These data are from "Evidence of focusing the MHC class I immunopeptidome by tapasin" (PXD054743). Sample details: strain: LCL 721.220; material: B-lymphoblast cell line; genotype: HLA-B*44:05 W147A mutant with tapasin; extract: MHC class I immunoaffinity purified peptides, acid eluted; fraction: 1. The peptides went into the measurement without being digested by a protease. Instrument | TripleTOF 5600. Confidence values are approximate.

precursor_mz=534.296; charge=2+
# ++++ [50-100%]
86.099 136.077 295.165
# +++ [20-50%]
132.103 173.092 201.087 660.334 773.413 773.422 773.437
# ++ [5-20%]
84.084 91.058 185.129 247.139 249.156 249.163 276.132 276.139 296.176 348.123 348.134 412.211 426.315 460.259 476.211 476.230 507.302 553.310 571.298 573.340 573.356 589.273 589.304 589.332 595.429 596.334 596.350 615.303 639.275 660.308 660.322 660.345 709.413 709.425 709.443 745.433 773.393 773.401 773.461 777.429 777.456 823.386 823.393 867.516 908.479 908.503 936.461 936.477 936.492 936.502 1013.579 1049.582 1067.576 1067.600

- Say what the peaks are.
  132.103 is y1, 295.165 is y2, 867.516 is y7, 201.087 is b2, 348.123 is b3, 476.211 is b4, 589.304 is b5, 660.334 is b6, 773.422 is b7, 936.492 is b8, 571.298 is b5-H2O, 709.425 is b7-CH4SO, 173.092 is a2, 745.433 is a7, 1067.576 is p, 185.129 is IA internal, 276.139 is M(ox)K internal, 460.259 is M(ox)KIA internal, 86.099 is Imm-L/I, 136.077 is Imm-Y

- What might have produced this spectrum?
  - AEM(ox)KIAIYL [0.99]

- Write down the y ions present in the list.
  y1, y2 and y7.

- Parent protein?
  HEAT repeat-containing protein 1 (HEATR1, Q9H583), residues 617 to 625.

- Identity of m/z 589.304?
  m/z 589.304 represents b5, namely the first 5 residues (AEMKI), charge 1+.

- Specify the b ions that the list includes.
  b2, b3, b4, b5, b6, b7 and b8.